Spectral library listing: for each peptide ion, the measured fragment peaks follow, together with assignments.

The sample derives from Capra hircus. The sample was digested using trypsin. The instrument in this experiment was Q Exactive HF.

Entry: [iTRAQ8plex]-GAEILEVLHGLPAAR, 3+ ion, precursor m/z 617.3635
102.055; 22% E immonium
110.071; 100% H immonium
153.106; 12%
171.457; 18%
175.120; 34% y1
199.440; 13%
201.183; 18%
227.424; 80%
259.093; 16%
260.431; 14%
281.308; 14%
290.161; 16%
308.174; 16%
361.208; 28% y7 2+
362.231; 20% b1
397.218; 27% y4-NH3
402.739; 14%
414.248; 32% y4
433.268; 21% b2
562.312; 76% b3
584.349; 80% y6
675.392; 86% b4
721.417; 47% y7
788.476; 37% b5
834.495; 26% y8
917.523; 63% b6
1016.607; 21% b7
Chance of being right: 0.99